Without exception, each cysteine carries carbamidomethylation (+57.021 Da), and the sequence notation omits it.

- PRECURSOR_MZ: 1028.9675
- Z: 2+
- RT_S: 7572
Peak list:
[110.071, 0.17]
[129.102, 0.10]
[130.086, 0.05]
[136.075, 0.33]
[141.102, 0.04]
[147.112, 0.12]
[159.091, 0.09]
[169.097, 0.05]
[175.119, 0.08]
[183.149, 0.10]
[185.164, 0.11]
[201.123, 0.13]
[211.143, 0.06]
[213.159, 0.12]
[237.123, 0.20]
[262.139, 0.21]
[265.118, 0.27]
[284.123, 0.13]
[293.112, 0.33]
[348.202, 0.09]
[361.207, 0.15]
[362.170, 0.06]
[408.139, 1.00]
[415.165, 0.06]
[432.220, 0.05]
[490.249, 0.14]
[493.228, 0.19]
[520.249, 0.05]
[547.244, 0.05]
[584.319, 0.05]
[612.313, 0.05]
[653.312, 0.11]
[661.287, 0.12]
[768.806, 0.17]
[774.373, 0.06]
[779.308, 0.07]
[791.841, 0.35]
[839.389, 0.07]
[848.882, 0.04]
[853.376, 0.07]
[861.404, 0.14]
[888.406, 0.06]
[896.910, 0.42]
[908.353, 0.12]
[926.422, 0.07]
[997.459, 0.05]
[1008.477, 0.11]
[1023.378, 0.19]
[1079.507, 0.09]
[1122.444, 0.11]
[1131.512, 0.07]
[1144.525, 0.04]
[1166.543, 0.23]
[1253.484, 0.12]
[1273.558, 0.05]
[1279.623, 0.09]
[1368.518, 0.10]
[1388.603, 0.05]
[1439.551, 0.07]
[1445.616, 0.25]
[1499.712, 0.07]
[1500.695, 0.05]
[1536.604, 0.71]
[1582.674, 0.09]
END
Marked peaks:
| m/z | ion |
|---|---|
| 147.112 | y1 +K |
| 262.139 | y2 +D |
| 361.207 | y3 +V |
| 490.249 | y4 +E |
| 653.312 | y5 +Y |
| 839.389 | y6 +W |
| 926.422 | y7 +S |
| 997.459 | y8 +A |
| 1144.525 | y9 +F |
| 1273.558 | y10 +E |
| 1388.603 | y11 +D |
| 1445.616 | y12 +G |
| 1582.674 | y13 +H |
| 791.841 | y13++ |
| 896.910 | y15++ +PL |
| 265.118 | b2 +TY |
| 362.170 | b3 +P |
| 612.313 | b5 +LH |
| 1131.512 | b10 |
| 129.102 | y1-H2O |
| 130.086 | y1-NH3 |
| 237.123 | a2 |
| 584.319 | a5 |
| 348.202 | internal PLH |
| 520.249 | internal PLHGD |
| 110.071 | imm H |
| 136.075 | imm Y |
| 159.091 | imm W |
Leading candidate: TYPLHGDEFASWYEVDK
ID confidence: 99%
Other candidates: none
Modifications: none; Formula: C96H129N21O30; Calculated mass: 2055.9214 Da; Intensity explained: 42%; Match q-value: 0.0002; Neutral mass: 2055.920 Da; Order not fixed by the main ion series: T1-Y2

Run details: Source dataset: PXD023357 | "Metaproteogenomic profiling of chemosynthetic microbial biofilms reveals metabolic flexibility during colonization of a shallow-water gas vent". Sample conditions: organism: microbial mat metagenome (Epsilon- and Gammaproteobacteria); material: filamentous microbial biofilm; setting: shallow-water marine gas vent, about 3 m depth; extract: total protein, Laemmli buffer and urea, in-gel trypsin digest; method: label-free nanoLC-MS/MS, C18, Q Exactive HF, data-dependent acquisition. The peptides come from proteins digested with trypsin.